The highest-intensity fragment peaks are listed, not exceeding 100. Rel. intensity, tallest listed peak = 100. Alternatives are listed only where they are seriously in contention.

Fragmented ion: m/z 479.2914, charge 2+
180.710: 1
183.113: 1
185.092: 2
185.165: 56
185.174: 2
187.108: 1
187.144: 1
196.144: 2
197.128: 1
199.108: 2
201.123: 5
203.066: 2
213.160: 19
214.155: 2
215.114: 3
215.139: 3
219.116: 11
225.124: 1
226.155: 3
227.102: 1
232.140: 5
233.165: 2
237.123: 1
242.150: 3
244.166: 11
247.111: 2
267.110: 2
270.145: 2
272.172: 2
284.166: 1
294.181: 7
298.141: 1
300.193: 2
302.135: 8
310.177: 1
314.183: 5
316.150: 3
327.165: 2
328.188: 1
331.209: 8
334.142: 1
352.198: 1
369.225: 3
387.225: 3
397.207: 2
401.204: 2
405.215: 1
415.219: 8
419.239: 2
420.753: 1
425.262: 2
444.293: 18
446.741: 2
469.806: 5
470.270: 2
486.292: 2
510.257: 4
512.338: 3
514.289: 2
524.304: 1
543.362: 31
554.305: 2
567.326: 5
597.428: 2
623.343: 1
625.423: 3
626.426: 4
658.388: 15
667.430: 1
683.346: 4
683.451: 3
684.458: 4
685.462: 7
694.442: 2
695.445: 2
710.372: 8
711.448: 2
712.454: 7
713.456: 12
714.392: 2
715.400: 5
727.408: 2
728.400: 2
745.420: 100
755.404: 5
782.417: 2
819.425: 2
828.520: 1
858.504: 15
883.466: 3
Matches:
- VLSDVIVGR - 0.99
Chemical formula: C42H76N12O13
Theoretical neutral mass: 956.5655 Da
Intensity explained: 63%
Bond coverage: 7 of 8
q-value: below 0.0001
Source protein: Serine cycle enzyme, putative (CT0720, Q8KEG9)
Species: Chlorobaculum tepidum
Neutral mass: 956.568 Da
Matched peaks: 183.113 (int LS-H2O); 185.165 (a2+); 201.123 (int LS); 203.066 (int SD); 213.160 (b2+); 215.114 (y2-NH3+); 232.140 (y2+); 298.141 (int LSD-H2O); 300.193 (b3+); 302.135 (int SDV); 314.183 (y3-NH3+); 316.150 (int LSD); 328.188 (int DVI); 331.209 (y3+); 387.225 (a4+); 397.207 (b4-H2O+); 415.219 (b4+); 420.753 (y8-H2O++); 444.293 (y4+); 486.292 (a5+); 514.289 (b5+); 543.362 (y5+); 658.388 (y6+); 727.408 (y7-H2O+); 728.400 (y7-NH3+); 745.420 (y7+); 858.504 (y8+)

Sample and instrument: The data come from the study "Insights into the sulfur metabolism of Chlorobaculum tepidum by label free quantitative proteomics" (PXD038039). Species sampled: Chlorobaculum tepidum TLS. Sample conditions: material: whole cell lysate; time: 40 hours post incubation. Cleaved with trypsin. Fragmentation: HCD.